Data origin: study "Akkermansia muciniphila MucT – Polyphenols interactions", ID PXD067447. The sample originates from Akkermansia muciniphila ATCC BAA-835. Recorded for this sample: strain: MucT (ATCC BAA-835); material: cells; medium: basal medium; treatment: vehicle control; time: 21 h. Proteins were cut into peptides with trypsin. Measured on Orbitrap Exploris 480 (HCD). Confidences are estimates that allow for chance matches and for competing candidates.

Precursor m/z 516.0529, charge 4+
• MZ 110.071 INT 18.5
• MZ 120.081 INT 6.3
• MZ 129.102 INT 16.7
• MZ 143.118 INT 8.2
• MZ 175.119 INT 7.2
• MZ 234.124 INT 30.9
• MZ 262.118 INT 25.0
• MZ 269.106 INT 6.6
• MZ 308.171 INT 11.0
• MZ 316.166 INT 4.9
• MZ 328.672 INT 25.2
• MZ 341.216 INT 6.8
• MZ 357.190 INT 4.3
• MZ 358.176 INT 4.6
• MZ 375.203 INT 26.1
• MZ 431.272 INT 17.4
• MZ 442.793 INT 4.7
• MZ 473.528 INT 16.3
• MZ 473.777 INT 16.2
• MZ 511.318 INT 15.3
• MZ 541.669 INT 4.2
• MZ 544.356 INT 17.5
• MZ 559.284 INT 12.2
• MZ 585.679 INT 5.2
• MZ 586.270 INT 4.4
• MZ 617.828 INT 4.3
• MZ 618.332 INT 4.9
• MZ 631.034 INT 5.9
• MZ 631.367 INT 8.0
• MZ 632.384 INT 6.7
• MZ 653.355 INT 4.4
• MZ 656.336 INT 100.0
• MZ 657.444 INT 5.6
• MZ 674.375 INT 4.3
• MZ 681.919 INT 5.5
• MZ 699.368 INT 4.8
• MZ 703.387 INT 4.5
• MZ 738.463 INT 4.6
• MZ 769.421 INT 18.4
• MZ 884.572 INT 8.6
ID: AVHMFLVNKHGAVLLQKR
Confidence in the match: almost certain, 99%
Precursor error: -0.2 ppm
Explained intensity: 43%
Bonds covered: 14 of 17
Residues whose order the peaks leave open: A1-V2, N8-K9, Q16-K17
Peaks accounted for: 110.07 [immonium H] | 544.36 [y4] | 431.27 [y3] | 473.53 [y16⁴⁺] | 473.78 [y16⁴⁺ M+1] | 511.32 [y9²⁺] | 308.17 [b3] | 884.57 [y8] | 143.12 [a2] | 631.37 [y16³⁺ M+1] | 175.12 [y1] | 341.22 [y9³⁺] | 632.38 [y11²⁺] | 120.08 [immonium F] | 631.03 [y16³⁺] | 657.44 [y5] | 681.92 [y12²⁺] | 618.33 [b11²⁺ M+1] | 699.37 [b6] | 442.79 [y8²⁺] | 738.46 [y13²⁺] | 653.36 [b12²⁺] | 586.27 [b5] | 617.83 [b11²⁺] | 541.67 [y14³⁺]
Looks chimeric with: NFLPPESAR, charge 2, m/z 515.77; its peaks: 262.12 [b2] | 375.20 [b3] | 559.28 [y5] | 656.34 [y6] | 769.42 [y7]